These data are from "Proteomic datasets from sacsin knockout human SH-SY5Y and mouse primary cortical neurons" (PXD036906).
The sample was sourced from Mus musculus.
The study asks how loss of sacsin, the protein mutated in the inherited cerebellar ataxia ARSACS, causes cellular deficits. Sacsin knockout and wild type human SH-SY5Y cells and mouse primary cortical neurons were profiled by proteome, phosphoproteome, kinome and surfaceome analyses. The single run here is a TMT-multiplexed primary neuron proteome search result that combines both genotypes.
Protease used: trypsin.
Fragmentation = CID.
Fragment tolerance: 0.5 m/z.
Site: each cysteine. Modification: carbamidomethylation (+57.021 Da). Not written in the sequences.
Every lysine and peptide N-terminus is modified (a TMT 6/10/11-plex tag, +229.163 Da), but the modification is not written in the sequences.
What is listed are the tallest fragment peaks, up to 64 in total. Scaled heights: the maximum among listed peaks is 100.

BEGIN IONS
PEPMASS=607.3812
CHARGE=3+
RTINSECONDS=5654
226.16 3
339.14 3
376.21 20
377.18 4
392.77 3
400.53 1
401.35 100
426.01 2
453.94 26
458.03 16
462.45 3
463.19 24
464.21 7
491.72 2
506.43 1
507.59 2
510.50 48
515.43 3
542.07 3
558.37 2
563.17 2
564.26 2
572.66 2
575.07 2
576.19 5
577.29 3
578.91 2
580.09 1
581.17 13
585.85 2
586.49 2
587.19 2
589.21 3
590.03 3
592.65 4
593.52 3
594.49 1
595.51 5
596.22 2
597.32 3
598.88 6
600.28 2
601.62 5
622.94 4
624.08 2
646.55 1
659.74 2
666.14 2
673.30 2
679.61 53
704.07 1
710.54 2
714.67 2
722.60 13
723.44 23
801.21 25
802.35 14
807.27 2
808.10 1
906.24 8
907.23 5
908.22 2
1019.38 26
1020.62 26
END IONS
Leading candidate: SLYTLVLPQISK (0.99)
Modifications: only the fixed ones | Monoisotopic mass: 1819.1225 Da | Bond coverage: 5 of 11 | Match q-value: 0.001 | Source protein: FAST kinase domain-containing protein 4 (Tbrg4, Q91YM4) | Position in protein: 150-161 | Organism: Mus musculus | Measured neutral mass: 1819.122 Da
Explained peaks: 376.21 y(1) | 463.19 y(2) | 576.19 y(3) | 801.21 y(5) | 401.35 y(5) 2+ | 458.03 y(6) 2+ | 906.24 b(6) | 453.94 b(6) 2+ | 1019.38 b(7) | 510.50 b(7) 2+ | 622.94 b(9) 2+ | 679.61 b(10) 2+ | 722.60 b(11) 2+ | 377.18 y(1) 13C | 464.21 y(2) 13C | 802.35 y(5) 13C | 907.23 b(6) 13C